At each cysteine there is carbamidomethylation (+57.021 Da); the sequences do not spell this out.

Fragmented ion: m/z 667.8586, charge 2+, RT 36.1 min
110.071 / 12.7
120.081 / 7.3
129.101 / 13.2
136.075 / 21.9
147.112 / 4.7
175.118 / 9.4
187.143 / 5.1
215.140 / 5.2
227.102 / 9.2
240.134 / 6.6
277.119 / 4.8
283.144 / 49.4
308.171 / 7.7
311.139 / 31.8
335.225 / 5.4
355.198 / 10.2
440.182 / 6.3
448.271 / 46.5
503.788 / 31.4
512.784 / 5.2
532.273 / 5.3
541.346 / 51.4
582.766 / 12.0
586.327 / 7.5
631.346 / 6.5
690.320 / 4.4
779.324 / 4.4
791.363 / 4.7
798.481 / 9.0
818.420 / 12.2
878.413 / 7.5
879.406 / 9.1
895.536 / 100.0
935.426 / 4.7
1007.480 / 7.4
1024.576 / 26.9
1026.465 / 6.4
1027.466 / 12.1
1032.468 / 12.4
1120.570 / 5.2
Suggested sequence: YFEPEKPVVAR
ID confidence: 99%
Calculated monoisotopic mass: 1333.7030 Da | Precursor mass error: -0.3 ppm | Backbone bonds with an ion: 7 of 10 | Protein match: leucine--tRNA ligase (TGME49_292080, S8GI40) | Protein positions: 674-684 | Protein's organism: Toxoplasma gondii | Measured neutral mass: 1333.703 Da | Order not fixed by the main ion series: P7-A10
Marked peaks:
mz,ion
120.081,imm(F)
136.075,imm(Y)
175.118,y1
227.102,internal EP
277.119,internal FE
283.144,a2
311.139,b2
335.225,y6++
355.198,internal PEK
440.182,b3
448.271,y8++
503.788,y9-H2O++
541.346,y5
586.327,y10++
798.481,y7
895.536,y8
1024.576,y9

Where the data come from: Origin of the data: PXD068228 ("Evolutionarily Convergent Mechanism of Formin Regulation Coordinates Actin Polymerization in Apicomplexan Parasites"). Sample: Toxoplasma gondii ME49. Sample details: strain: ME49; extract: in-gel tryptic digest. Proteins were subjected to digestion with trypsin. Which instrument? Orbitrap Eclipse.